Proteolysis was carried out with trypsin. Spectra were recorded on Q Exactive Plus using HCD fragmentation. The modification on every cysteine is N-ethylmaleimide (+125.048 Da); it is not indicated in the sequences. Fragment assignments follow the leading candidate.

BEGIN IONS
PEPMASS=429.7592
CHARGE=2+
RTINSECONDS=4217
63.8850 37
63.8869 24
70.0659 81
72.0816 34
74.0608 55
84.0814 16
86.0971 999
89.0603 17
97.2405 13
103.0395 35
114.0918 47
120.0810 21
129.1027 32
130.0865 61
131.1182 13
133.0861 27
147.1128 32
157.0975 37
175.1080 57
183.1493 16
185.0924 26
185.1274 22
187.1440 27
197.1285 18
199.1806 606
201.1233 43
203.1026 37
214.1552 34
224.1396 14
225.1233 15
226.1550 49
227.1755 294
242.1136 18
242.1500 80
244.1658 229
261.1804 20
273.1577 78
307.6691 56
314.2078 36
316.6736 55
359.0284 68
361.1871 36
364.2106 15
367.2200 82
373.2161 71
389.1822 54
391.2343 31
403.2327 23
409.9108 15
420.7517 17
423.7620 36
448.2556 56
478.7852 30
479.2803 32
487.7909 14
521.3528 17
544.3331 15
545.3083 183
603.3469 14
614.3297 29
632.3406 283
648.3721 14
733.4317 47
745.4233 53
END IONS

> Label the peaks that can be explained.
y1 at 147.11, y2 at 244.17, y3 at 391.23, y4 at 448.26, y5 at 545.31, y5^2+ at 273.16, y6 at 632.34, y6^2+ at 316.67, y7 at 745.42, y7^2+ at 373.22, b2 at 227.18, b3 at 314.21, y1-H2O at 129.10, y1-NH3 at 130.09, y2-H2O at 226.16, y6-H2O at 614.33, y6-H2O^2+ at 307.67, y7-H2O^2+ at 364.21, a2 at 199.18, parent-H2O^2+ at 420.75, internal SP-CO at 157.10, internal SP at 185.09, internal LS at 201.12, internal SPG at 242.11, internal SPGF at 389.18, imm P at 70.07, imm K-NH3 at 84.08, imm L/I at 86.10, imm F at 120.08

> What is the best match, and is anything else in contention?
LLSPGFPK
Confidence in the match: confident
Also possible: none in contention

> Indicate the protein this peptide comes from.
Terminal uridylyltransferase Tailor (Tailor, Q9VI58), residues 250 to 257.

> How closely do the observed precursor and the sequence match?
Error +3.2 ppm vs. calculated m/z 429.7578.

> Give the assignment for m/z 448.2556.
The ion at m/z 448.2556 is y4, corresponding to the last 4 residues (GFPK), charge 1+.

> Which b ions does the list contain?
b2 and b3.